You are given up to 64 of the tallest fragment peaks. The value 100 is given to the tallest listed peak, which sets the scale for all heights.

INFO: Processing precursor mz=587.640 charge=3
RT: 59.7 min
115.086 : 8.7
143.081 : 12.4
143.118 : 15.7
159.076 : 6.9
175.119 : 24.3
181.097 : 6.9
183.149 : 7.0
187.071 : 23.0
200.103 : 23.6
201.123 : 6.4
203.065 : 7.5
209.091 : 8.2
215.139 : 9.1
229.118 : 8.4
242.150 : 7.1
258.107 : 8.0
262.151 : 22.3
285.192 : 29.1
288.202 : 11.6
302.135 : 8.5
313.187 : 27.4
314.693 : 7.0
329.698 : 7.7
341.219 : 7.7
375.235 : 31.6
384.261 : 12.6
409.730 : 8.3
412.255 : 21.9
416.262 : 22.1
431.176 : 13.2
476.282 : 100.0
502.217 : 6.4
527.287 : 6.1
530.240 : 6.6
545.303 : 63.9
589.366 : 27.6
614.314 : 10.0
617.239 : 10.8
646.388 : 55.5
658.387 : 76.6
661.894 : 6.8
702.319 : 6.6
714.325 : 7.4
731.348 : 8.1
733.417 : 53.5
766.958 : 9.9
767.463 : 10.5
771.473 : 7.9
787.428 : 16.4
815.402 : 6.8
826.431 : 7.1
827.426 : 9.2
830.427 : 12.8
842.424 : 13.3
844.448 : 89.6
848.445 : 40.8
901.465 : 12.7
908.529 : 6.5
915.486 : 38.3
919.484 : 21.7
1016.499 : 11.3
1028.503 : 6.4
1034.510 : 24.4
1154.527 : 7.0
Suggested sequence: AAGLVSDLDADSGLTLSR
Confidence: near certain, 99%
Runners-up: none close
PTMs: none | Formula: C73H125N21O29 | Backbone bonds with an ion: 15 of 17 | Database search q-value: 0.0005 | Protein: Threonine--tRNA ligase, mitochondrial (TARS2, Q9BW92) | Location: 638-655 | Protein's organism: Homo sapiens | Observed mass: 1759.898 Da
Annotated peaks: a2 (115.086) | b2 (143.081) | int DA-CO (159.076) | y1 (175.119) | int DA (187.071) | b3 (200.103) | int LS (201.123) | int SD (203.065) | int LT (215.139) | int DL (229.118) | int AGL (242.150) | y2 (262.151) | a4 (285.192) | int VSD (302.135) | b4 (313.187) | y6-H2O^2 (314.693) | int AGLV (341.219) | y3 (375.235) | a5 (384.261) | b5 (412.255) | int SDLD (431.176) | y4 (476.282) | y5 (589.366) | b7 (614.314) | y6 (646.388) | y7 (733.417) | y8-H2O (830.427) | b9 (842.424) | y8 (848.445) | y9-H2O (901.465) | y9 (919.484) | y10-H2O (1016.499) | y10 (1034.510) | b13-H2O (1154.527)

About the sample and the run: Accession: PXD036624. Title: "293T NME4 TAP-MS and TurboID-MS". The sample was prepared from Homo sapiens. Conditions of this sample: strain: HEK293T; material: cells; treatment: bait: NME4. The proteins were cleaved with trypsin. MS2 spectra: HCD, acquired on Q Exactive HF.